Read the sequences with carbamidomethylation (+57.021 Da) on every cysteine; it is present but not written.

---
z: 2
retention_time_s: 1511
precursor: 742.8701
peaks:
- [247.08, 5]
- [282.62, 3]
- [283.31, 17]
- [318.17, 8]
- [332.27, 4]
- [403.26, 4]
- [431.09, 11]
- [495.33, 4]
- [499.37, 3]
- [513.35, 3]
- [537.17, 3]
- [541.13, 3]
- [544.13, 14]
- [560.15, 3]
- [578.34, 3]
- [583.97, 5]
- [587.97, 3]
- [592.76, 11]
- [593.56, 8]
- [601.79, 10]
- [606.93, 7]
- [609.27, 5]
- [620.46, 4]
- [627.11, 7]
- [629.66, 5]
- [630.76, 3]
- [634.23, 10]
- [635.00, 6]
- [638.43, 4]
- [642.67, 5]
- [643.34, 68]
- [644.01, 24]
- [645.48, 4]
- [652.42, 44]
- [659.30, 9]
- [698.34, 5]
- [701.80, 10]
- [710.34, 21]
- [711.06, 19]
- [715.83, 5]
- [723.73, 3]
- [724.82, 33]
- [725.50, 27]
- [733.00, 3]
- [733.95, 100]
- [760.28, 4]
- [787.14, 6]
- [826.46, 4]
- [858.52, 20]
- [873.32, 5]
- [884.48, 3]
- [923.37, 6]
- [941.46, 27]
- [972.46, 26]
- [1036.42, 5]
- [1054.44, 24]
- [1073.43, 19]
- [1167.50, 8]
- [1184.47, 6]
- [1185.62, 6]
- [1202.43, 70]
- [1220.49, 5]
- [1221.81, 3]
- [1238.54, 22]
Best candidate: VM(ox)ALLDKANTETY - 0.99
Chemical formula: C64H105N15O23S | Monoisotopic mass: 1483.7228 Da | Precursor error: +1.9 ppm | Share of listed intensity explained: 67% | Cleavages seen: 11 of 12 | Precursor neutral mass: 1483.726 Da | Termini: one end was not made by the enzyme | Residues the ladder does not order: V1-M2
Peak annotations:
733.95 → p-H2O++
1202.43 → b11
643.34 → b12-H2O++
652.42 → b12++
941.46 → y8
972.46 → b9
1054.44 → y9
1238.54 → y11
858.52 → b8
1073.43 → b10
283.31 → y2
544.13 → b5
431.09 → b4
601.79 → b11++
659.30 → b6
318.17 → b3
1167.50 → y10
627.11 → y5
1184.47 → b11-H2O
923.37 → y8-H2O
1220.49 → y11-H2O
1036.42 → y9-H2O
247.08 → b2
609.27 → y5-H2O
698.34 → y6
826.46 → y7
403.26 → a4
513.35 → y4

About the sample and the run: Species listed for the study: Acetobacterium wieringae and Anaerotignum neopropionicum DSM 3847. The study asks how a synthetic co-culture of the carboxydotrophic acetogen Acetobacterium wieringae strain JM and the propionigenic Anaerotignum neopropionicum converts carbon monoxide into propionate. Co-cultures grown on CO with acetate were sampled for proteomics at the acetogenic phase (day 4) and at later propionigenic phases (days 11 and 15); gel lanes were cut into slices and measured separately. The sample: strain: Acetobacterium wieringae strain JM + Anaerotignum neopropionicum DSM 3847; material: cell pellet; treatment: carbon monoxide with 20 mM acetate; medium: basal medium with 1 mM formate, 0.1 g/L yeast extract, 20 mM acetate, CO/N2/CO2 (50:30:20) headspace; time: day 15; extract: SDS lysate, in-gel trypsin digest; fraction: gel slice 2. The digest was prepared with trypsin. The peptide ions were fragmented by CID; the mass spectrometer was LTQ Orbitrap. Low-resolution MS/MS; allow 0.5 m/z on fragment masses.